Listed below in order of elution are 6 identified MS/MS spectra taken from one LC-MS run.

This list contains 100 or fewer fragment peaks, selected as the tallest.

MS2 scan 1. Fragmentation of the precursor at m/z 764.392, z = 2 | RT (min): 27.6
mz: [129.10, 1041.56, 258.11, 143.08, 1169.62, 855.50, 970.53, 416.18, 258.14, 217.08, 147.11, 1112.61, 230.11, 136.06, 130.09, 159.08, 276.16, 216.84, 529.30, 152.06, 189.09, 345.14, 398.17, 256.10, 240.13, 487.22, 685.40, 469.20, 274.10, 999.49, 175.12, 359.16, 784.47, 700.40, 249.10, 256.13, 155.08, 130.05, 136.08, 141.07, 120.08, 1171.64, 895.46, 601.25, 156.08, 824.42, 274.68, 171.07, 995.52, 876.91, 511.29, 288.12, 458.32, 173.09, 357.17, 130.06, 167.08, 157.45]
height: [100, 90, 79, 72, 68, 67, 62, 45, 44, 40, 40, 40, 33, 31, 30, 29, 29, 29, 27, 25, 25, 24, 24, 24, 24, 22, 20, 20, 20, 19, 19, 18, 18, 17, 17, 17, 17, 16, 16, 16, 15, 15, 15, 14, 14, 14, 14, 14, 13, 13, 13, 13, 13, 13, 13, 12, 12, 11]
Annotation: y1-H2O at 129.10; y10 at 1041.56; b3 at 258.11; b2 at 143.08; y12 at 1169.62; y8 at 855.50; y9 at 970.53; b5 at 416.18; y2-H2O at 258.14; int DT at 217.08; y1 at 147.11; y11 at 1112.61; a3 at 230.11; y1-NH3 at 130.09; int TG at 159.08; y2 at 276.16; y5 at 529.30; int DT-CO at 189.09; int ADTG at 345.14; b5-H2O at 398.17; b6 at 487.22; y6 at 685.40; b6-H2O at 469.20; int DTG at 274.10; b11 at 999.49; b4 at 359.16; y7 at 784.47; int GP at 155.08; int TG-H2O at 141.07; y5-H2O at 511.29; int ADT at 288.12
Match: AADTGAADAVRGPVEK, 99%
Observed mass: 1526.769 Da

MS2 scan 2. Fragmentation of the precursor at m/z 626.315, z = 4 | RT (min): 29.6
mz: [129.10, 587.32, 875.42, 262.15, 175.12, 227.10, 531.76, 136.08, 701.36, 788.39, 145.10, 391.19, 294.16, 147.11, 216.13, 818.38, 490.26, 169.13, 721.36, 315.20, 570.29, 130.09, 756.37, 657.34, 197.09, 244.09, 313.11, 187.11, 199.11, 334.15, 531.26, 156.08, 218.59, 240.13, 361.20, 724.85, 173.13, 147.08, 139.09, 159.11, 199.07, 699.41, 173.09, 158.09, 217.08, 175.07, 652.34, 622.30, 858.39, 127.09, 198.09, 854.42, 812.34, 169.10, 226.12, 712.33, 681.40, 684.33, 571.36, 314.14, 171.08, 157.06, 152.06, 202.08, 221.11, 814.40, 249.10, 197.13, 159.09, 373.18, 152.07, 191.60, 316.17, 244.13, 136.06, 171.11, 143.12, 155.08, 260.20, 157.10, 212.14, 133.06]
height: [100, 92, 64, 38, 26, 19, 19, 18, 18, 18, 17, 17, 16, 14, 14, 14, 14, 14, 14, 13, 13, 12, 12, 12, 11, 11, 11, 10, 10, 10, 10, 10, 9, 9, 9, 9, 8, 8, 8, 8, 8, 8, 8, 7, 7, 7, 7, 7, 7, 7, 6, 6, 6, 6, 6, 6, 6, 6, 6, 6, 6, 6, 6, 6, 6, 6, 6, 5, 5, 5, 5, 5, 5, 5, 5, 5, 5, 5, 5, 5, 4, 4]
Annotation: y5 at 587.32; y8 at 875.42; y2 at 262.15; y1 at 175.12; int PE at 227.10; y6 at 701.36; y7 at 788.39; y3 at 391.19; y5++ at 294.16; b2 at 216.13; y4 at 490.26; int PV-CO at 169.13; b13++ at 721.36; b3 at 315.20; y5-NH3 at 570.29; b14-NH3++ at 756.37; b12++ at 657.34; int DQ at 244.09; int SV at 187.11; b2-NH3 at 199.11; y10++ at 531.26; int SS-CO at 147.08; int SV-CO at 159.11; int ES-H2O at 199.07; b6 at 699.41; y1-NH3 at 158.09; int ES at 217.08; int SS at 175.07; y8-NH3 at 858.39; int SV-H2O at 169.10; int QP at 226.12; b6-H2O at 681.40; y6-NH3 at 684.33; b5 at 571.36; int SS-H2O at 157.06; int SN at 202.08; int PV at 197.13; y3-H2O at 373.18
Match: SKVQKQPESSVDQSVSSNPVESR, 99%
Observed mass: 2501.231 Da

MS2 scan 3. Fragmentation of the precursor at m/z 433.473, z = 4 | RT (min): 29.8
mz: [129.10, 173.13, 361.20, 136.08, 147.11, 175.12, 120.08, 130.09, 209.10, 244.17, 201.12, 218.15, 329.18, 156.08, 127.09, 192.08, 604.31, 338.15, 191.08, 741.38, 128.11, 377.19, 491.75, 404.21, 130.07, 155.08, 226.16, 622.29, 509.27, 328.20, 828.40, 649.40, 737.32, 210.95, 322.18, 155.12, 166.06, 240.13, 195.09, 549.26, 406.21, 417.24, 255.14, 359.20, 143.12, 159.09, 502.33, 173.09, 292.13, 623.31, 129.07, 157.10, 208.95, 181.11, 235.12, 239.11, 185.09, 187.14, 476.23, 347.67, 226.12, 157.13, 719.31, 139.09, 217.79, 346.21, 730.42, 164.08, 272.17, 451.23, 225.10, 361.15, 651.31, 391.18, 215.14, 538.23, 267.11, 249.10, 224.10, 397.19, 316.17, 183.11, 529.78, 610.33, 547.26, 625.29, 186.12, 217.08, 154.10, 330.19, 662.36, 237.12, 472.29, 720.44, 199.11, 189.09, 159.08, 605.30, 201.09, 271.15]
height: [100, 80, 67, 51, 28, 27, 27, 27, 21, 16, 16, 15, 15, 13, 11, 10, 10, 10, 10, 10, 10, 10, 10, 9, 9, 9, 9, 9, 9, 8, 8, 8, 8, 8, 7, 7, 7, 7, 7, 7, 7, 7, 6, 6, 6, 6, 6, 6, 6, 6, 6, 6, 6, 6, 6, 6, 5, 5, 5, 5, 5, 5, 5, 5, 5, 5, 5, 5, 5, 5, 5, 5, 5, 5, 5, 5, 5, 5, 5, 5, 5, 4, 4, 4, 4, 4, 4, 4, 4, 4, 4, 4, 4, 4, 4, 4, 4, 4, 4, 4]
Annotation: y1-H2O at 129.10; immonium Y at 136.08; y1 at 147.11; y1-NH3 at 130.09; y2-NH3 at 201.12; y2 at 218.15; y3-NH3 at 329.18; int AHE at 338.15; y4 at 509.27; y3-H2O at 328.20; b3 at 322.18; y4++ at 255.14; a6 at 623.31; b4++ at 226.12; a2 at 157.13; y3 at 346.21; b4 at 451.23; b6 at 651.31; y5 at 610.33
Match: IAHEAEKDLNTYQAK, 99%
Observed mass: 1729.863 Da

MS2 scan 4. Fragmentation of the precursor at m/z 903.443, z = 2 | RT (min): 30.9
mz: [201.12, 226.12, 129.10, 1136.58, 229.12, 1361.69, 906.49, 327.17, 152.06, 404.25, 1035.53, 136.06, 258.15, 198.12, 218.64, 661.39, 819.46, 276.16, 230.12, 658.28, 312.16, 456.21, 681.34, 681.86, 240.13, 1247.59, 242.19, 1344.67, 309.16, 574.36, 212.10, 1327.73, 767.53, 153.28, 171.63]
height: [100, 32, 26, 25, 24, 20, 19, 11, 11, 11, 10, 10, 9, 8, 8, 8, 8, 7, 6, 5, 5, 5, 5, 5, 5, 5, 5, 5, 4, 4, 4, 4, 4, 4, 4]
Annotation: a2 at 201.12; int PQ at 226.12; y1-H2O at 129.10; y11 at 1136.58; b2 at 229.12; y13 at 1361.69; y9 at 906.49; int PQT at 327.17; y3 at 404.25; y10 at 1035.53; y2-H2O at 258.15; int PQ-CO at 198.12; y6 at 661.39; y8 at 819.46; y2 at 276.16; b3-H2O at 312.16; int PQTE at 456.21; y13++ at 681.34; int LK at 242.19; y13-NH3 at 1344.67; int PQT-H2O at 309.16; y5 at 574.36
Match: DITDPQTESSASGLKEK, 99%
Observed mass: 1804.871 Da

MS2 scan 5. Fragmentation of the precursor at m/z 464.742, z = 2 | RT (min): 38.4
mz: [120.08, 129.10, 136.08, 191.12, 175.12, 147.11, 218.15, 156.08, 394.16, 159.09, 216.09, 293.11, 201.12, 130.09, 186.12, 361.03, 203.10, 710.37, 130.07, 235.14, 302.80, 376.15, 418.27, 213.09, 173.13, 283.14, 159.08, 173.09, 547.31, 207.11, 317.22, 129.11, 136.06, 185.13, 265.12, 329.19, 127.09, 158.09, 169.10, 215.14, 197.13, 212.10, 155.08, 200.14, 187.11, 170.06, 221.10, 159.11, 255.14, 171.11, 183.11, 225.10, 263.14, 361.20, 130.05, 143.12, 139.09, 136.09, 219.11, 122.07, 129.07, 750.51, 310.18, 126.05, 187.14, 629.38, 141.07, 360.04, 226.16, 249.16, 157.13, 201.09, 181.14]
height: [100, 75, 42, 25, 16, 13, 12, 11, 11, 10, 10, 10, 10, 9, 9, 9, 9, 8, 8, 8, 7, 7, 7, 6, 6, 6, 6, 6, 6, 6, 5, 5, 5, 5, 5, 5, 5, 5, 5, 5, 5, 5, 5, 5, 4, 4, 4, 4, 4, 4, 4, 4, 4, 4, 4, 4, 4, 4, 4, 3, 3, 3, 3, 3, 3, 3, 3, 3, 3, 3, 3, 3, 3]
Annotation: immonium F at 120.08; y1-H2O at 129.10; immonium Y at 136.08; a2 at 191.12; y1 at 147.11; y2 at 218.15; int YET at 394.16; y2-NH3 at 201.12; y1-NH3 at 130.09; y6 at 710.37; int YET-H2O at 376.15; y4 at 418.27; y5 at 547.31; y3 at 317.22; y2-H2O at 200.14; b2 at 219.11
Match: AFYETVAK, 95%
Observed mass: 927.469 Da

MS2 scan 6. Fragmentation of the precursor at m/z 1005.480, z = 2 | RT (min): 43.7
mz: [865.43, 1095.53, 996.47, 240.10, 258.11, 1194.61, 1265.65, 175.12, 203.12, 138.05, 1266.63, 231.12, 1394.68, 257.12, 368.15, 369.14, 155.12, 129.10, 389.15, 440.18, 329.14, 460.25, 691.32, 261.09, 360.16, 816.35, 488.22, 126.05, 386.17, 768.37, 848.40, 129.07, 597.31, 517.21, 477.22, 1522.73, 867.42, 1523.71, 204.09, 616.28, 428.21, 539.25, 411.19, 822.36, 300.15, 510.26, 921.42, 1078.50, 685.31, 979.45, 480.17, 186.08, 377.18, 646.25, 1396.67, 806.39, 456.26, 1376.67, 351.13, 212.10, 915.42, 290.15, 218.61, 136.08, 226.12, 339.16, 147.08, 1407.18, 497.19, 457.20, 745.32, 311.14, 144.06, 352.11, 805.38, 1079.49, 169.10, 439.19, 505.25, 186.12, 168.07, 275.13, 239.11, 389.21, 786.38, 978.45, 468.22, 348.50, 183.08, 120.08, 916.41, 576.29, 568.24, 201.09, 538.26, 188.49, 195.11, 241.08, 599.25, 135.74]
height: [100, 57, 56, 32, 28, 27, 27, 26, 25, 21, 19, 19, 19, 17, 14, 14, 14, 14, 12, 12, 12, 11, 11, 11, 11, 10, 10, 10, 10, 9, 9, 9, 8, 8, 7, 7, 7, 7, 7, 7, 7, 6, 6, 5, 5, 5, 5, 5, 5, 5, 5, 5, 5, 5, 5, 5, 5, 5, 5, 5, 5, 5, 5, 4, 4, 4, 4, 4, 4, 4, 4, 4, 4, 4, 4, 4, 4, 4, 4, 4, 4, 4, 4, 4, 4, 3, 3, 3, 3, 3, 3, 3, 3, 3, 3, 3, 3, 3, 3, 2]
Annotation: y8 at 865.43; y10 at 1095.53; y9 at 996.47; int EQ-H2O at 240.10; int EQ at 258.11; y11 at 1194.61; y12 at 1265.65; y1 at 175.12; a2 at 203.12; b2 at 231.12; y13 at 1394.68; int QQ at 257.12; int EQQ-H2O at 368.15; int MEQ at 389.15; int QEA at 329.14; y4 at 460.25; int ME at 261.09; b3 at 360.16; b7 at 816.35; b4 at 488.22; int EQQ at 386.17; y7 at 768.37; y8-NH3 at 848.40; y5 at 597.31; int MEQQ at 517.21; int PGNHA at 477.22; y14 at 1522.73; b5 at 616.28; int QEAV at 428.21; int EAV at 300.15; y10-NH3 at 1078.50; y9-NH3 at 979.45; y13-H2O at 1376.67; b8 at 915.42; y2 at 290.15; int QQEA at 457.20; b6 at 745.32; int QEA-H2O at 311.14; y9-H2O at 978.45; int EA-H2O at 183.08; int PGNHAV at 576.29; int EA at 201.09; b5-NH3 at 599.25
Match: VMEQQEAVVMPGNHAVDR, 99%
Observed mass: 2008.945 Da

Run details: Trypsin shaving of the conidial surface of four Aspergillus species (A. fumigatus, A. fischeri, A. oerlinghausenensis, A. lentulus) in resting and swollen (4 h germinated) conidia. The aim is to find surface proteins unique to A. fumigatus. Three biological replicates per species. Proteins were subjected to digestion with trypsin. The mass spectrometer used for acquisition was Q Exactive HF.